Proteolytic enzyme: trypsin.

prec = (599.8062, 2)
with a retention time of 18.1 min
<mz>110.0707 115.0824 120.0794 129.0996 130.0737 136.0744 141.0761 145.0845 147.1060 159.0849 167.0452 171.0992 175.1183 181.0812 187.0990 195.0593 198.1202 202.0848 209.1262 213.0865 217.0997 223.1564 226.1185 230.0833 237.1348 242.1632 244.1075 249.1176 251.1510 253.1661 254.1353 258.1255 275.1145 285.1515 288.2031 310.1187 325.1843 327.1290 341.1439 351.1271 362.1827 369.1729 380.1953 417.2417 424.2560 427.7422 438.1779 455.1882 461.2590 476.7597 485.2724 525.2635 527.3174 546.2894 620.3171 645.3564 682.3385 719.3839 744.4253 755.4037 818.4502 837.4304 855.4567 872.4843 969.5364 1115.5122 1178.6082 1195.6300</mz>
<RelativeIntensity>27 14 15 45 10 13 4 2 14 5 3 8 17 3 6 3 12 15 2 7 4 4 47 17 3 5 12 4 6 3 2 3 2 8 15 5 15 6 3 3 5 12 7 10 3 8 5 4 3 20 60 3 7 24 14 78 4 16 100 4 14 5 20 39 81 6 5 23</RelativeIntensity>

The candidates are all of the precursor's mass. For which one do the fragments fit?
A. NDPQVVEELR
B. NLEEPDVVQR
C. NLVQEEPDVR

A; NDPQVVEELR.

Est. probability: 99%
Peak assignments: {"y6": 744.4253, "y8": 969.5364, "y5": 645.3564, "y8++": 485.2724, "PQ internal": 226.1185, "y7": 872.4843, "y4": 546.2894, "y8-NH3++": 476.7597, "y7-NH3": 855.4567, "y1": 175.1183, "a2": 202.0848, "y2": 288.2031, "PQV internal": 325.1843, "y3": 417.2417, "y7-H2O++": 427.7422, "DP internal": 213.0865, "b3": 327.1290, "b4": 455.1882, "PQVVEE internal": 682.3385, "DPQ internal": 341.1439, "PQVV internal": 424.2560}